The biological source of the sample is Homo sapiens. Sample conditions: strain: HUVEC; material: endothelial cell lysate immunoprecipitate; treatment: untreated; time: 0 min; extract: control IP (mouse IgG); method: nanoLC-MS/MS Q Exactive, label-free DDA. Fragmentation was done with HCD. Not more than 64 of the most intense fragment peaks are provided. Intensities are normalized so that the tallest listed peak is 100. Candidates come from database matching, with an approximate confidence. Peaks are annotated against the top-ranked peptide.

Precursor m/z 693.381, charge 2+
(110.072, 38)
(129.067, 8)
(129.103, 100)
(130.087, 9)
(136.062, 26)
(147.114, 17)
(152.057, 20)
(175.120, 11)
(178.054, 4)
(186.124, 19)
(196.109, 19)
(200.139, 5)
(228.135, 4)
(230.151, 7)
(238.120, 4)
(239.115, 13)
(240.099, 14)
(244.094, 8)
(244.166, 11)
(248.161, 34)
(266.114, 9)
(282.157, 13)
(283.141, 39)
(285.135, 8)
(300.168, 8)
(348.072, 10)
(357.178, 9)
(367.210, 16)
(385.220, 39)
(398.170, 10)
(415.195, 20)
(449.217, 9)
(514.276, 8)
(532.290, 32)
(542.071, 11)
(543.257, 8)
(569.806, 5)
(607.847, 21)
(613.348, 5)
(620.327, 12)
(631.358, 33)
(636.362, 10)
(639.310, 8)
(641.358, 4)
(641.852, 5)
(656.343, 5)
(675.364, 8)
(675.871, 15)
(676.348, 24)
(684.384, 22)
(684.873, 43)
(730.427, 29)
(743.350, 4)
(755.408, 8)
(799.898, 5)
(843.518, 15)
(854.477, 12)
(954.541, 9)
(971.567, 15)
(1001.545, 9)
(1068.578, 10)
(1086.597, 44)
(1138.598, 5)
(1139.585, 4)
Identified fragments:
147.114 y1 +K
248.161 y2 +T
385.220 y3 +H
532.290 y4 +F
631.358 y5 +V
730.427 y6 +V
843.518 y7 +L
971.567 y8 +Q
1086.597 y9 +D
607.847 y10^2 +K
636.362 y11^2 +G
300.168 b3 +NGK
415.195 b4 +D
543.257 b5 +Q
656.343 b6 +L
755.408 b7 +V
854.477 b8 +V
1001.545 b9 +F
1138.598 b10 +H
569.806 b10^2
620.327 b11^2 +T
129.103 y1-H2O
130.087 y1-NH3
230.151 y2-H2O
367.210 y3-H2O
514.276 y4-H2O
613.348 y5-H2O
954.541 y8-NH3
1068.578 y9-H2O
282.157 b3-H2O
283.141 b3-NH3
398.170 b4-NH3
639.310 b6-NH3
684.384 precursor-H2O^2
684.873 precursor-NH3^2
186.124 GK internal
239.115 HT internal
244.094 DQ internal
285.135 FH internal
357.178 DQL internal
110.072 imm H
Potential peptides:
1) NGKDQLVVFHTK: high, 99%
Mods: none | Calculated mass: 1384.7463 Da | Source protein: Unconventional myosin-Id (MYO1D, O94832) | Residues: 911-922 | Measured neutral mass: 1384.747 Da